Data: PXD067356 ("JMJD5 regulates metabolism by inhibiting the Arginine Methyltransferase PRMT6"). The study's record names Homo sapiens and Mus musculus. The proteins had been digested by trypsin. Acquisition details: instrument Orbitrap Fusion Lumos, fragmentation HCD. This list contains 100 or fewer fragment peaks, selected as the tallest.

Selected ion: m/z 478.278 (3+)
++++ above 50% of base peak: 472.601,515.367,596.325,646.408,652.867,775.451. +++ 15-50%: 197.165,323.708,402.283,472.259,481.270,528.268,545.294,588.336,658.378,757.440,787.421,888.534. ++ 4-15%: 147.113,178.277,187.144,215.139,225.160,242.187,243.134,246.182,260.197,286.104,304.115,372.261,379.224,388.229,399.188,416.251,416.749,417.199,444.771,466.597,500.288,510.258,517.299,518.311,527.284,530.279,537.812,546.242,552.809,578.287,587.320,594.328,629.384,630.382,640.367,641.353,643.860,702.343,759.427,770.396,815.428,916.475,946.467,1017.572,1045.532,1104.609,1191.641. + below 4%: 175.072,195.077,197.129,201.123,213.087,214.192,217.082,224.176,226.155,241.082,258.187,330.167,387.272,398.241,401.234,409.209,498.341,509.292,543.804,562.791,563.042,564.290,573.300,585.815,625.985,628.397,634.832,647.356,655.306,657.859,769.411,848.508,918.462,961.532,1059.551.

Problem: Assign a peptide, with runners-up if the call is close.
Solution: KISSELEMLRVK, probability 99%

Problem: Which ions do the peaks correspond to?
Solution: {"y1": 147.11, "int SS": 175.07, "int IS": 201.12, "a2": 214.19, "int EL-CO": 215.14, "int SE": 217.08, "b2-H2O": 224.18, "b2-NH3": 225.16, "b2": 242.19, "int EL": 243.13, "y2": 246.18, "y4^2+": 258.19, "int SSE-H2O": 286.10, "int SSE": 304.12, "y5^2+": 323.71, "int SEL": 330.17, "y6-H2O^2+": 379.22, "y6^2+": 388.23, "b4-H2O": 398.24, "int MLR": 401.23, "y3": 402.28, "b4": 416.25, "int ISSE": 417.20, "y7^2+": 444.77, "p-NH3^3+": 472.60, "y4-NH3": 498.34, "y8-H2O^2+": 500.29, "y8^2+": 509.29, "y4": 515.37, "a5": 517.30, "b5-H2O": 527.28, "b5-NH3": 528.27, "int EMLR": 530.28, "y9-H2O^2+": 543.80, "b5": 545.29, "y9^2+": 552.81, "b10-NH3^2+": 585.82, "y10-H2O^2+": 587.32, "b10^2+": 594.33, "y10^2+": 596.33, "y5-NH3": 629.38, "a6": 630.38, "b6-H2O": 640.37, "b6-NH3": 641.35, "b11^2+": 643.86, "y5": 646.41, "y11^2+": 652.87, "b6": 658.38, "y6-H2O": 757.44, "a7": 759.43, "b7-H2O": 769.41, "b7-NH3": 770.40, "y6": 775.45, "b7": 787.42, "y7": 888.53, "b8": 918.46, "y8": 1017.57, "y9": 1104.61, "y10": 1191.64}

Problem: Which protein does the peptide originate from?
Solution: Leucine zipper protein 1 (LUZP1, Q86V48, Homo sapiens), residues 150 to 161 (shared; other genes: 1).

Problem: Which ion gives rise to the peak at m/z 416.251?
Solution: m/z 416.251 is due to b4, that is, the first 4 residues (KISS), charge 1+.